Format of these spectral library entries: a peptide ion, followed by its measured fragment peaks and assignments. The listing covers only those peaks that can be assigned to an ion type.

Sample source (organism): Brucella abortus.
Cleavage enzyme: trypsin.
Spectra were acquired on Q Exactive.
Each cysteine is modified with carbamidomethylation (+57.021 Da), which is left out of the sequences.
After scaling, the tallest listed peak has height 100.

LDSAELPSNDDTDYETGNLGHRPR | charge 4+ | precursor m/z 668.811
136.076 20 Y immonium
229.118 28 b2
288.120 36 SAE internal
298.140 12 b3-H2O
314.172 11 AEL internal
401.204 11 SAEL internal
403.147 25 DSAE internal
414.165 19 PSND internal
453.754 16 y8^2+
498.221 18 b5-H2O
504.280 69 y9^2+
516.231 38 b5
529.186 23 PSNDD internal
568.801 56 y10^2+
601.322 10 a6
611.308 14 b6-H2O
629.317 14 b6
650.333 100 y11^2+
681.976 42 y18^3+
699.339 13 y12-NH3^2+
707.847 69 y12^2+
749.861 10 y13-NH3^2+
758.368 65 y13^2+
815.883 46 y14^2+
864.892 12 y15-NH3^2+
873.396 45 y15^2+
930.421 47 y16^2+
964.923 11 y17-H2O^2+
965.427 31 y17-NH3^2+
973.935 73 y17^2+
1013.459 19 y18-H2O^2+
1013.960 26 y18-H2O^2+ isotope
Assignment confidence: 0.99

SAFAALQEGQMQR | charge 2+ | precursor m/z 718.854
120.081 68 F immonium
131.082 7 a2
159.076 6 b2
175.119 23 y1
191.117 5 AF-CO internal
219.112 22 AF internal
242.151 5 LQ internal
288.133 4 b3-H2O
290.149 15 AFA internal
303.176 6 y2
306.144 40 b3
359.170 14 b4-H2O
377.183 25 b4
430.206 20 b5-H2O
434.216 13 y3
448.216 18 b5
543.291 6 b6-H2O
561.301 5 b6
562.276 5 y4
619.304 45 y5
730.319 5 y6-H2O
748.341 59 y6
859.368 18 y7-NH3
876.402 83 y7
972.442 5 y8-NH3
989.477 100 y8
1043.500 4 y9-NH3
1060.522 62 y9
1114.509 4 y10-NH3
1131.564 44 y10
Assignment confidence: 0.99

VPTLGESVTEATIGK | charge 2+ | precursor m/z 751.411
129.103 34 y1-H2O
130.087 22 y1-NH3
147.114 30 y1
169.134 35 a2
197.129 12 b2
204.135 38 y2
298.176 31 b3
489.306 11 y5
498.255 11 PTLGE internal
701.870 53 y14^2+
719.397 32 y7
905.505 40 y9
1034.529 14 y10
1091.560 100 y11
1204.642 43 y12
1305.688 45 y13
Assignment confidence: 0.99

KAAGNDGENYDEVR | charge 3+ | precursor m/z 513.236
158.093 7 y1-NH3
175.119 52 y1
187.072 9 GE internal
245.077 7 DE internal
257.162 5 y2-NH3
271.177 18 b3
274.187 58 y2
279.137 5 b6^2+
328.198 5 b4
385.221 16 y3-H2O
403.230 65 y3
425.215 21 b5-NH3
442.242 20 b5
518.257 100 y4
540.246 7 b6-NH3
557.268 26 b6
614.287 23 b7
681.323 60 y5
743.328 24 b8
778.339 45 y6-NH3
795.363 68 y6
857.374 25 b9
907.384 10 y7-NH3
Assignment confidence: 0.99